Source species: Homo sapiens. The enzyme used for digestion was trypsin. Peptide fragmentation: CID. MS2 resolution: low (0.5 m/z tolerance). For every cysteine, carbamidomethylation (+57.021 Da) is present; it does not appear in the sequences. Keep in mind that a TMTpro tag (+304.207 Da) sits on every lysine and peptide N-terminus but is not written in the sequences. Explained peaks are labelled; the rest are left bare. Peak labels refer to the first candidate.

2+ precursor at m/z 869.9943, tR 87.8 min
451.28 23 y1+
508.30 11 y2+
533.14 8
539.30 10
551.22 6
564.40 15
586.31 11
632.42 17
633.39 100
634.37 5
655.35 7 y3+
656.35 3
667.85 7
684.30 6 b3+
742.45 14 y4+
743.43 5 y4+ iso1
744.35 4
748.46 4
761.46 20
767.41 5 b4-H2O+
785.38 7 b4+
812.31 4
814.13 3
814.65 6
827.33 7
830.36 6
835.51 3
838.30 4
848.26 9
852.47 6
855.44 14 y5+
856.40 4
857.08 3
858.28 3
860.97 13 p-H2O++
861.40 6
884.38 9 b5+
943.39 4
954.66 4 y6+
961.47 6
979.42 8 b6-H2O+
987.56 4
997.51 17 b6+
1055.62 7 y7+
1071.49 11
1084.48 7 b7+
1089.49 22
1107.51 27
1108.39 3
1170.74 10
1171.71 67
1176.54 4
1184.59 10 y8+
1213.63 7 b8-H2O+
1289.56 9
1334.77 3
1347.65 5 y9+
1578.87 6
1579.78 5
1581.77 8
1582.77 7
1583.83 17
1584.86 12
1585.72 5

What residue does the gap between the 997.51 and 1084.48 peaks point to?
Observed difference: 86.97. Matching residue: serine (S). Residue mass: 87.03.

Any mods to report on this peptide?
No modification to report.

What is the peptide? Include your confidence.
SYETVLSFGK (0.99)

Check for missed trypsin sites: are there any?
No.

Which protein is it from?
Receptor expression-enhancing protein 4 (REEP4, Q9H6H4), residues 114 to 123.

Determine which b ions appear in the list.
b3, b4, b5, b6 and b7.